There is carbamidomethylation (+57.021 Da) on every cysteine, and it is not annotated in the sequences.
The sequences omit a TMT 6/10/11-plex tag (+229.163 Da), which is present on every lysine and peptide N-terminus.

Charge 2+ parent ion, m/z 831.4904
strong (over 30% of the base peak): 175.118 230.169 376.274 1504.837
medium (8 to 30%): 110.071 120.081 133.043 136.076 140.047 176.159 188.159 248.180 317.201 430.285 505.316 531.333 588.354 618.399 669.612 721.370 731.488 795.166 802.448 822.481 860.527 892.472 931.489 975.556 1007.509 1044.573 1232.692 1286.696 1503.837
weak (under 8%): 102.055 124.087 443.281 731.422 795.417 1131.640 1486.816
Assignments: 102.055 imm. E, 230.169 whole tag, 317.201 b_1, 376.274 y_1, 430.285 b_2, 505.316 y_2, 531.333 b_3, 588.354 b_4, 618.399 y_3, 731.488 y_4, 802.448 b_6, 822.481 prec-H2O²⁺, 860.527 y_5, 931.489 b_7, 975.556 y_6, 1044.573 b_8, 1131.640 y_8, 1232.692 y_9, 1286.696 b_10
Leading candidate: SLTGVDEILEK (99%)
Modifications: only the fixed ones | Mass error: +0.6 ppm | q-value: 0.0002 | Protein match: Laminin subunit beta-1 (NEMVEDRAFT_v1g187372, A7S9X8) | Position in protein: 1525-1535

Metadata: Organism of origin: Nematostella vectensis. The sample: material: decellularized mesoglea (extracellular matrix). The digestion used trypsin. Recorded on Q Exactive.